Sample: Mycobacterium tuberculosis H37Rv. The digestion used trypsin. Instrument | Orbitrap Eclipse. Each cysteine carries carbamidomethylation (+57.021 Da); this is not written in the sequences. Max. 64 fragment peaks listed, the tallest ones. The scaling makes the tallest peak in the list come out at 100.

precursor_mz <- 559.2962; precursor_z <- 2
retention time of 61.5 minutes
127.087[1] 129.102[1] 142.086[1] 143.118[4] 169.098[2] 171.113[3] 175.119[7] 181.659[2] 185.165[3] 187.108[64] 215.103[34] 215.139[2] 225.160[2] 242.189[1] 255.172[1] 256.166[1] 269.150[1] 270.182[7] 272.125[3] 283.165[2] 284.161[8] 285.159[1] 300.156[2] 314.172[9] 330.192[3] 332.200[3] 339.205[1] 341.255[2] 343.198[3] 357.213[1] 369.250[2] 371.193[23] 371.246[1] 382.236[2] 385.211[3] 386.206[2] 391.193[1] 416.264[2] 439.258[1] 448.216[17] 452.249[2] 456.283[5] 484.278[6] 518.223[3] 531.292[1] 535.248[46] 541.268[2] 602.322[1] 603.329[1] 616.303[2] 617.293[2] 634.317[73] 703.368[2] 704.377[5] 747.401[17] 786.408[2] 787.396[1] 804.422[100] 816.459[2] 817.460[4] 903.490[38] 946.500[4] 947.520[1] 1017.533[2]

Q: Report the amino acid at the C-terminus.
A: R (arginine).

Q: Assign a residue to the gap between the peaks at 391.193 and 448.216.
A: The peaks are 57.023 apart, matching glycine (G) with residue mass 57.021.

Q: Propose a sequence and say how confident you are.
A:
1. DVVGIVSGSER (0.99)

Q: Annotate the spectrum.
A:
ion	m/z
y1	175.119
a2	187.108
b2	215.103
int(VVG)	256.166
int(VGI)	270.182
b3	314.172
a4	343.198
int(GIVS)	357.213
int(VVGI)	369.250
b4	371.193
y3	391.193
y4	448.216
y9²⁺	452.249
a5	456.283
b5	484.278
y5-NH3	518.223
y5	535.248
y6-H2O	616.303
y6-NH3	617.293
y6	634.317
y7	747.401
y8-H2O	786.408
y8-NH3	787.396
y8	804.422
y9	903.490
Likely also present: VAELTADLQR, 2+, precursor 558.31. Ions: b2 171.113, b3 300.156, y3 416.264, y4 531.292, y5 602.322, y7 816.459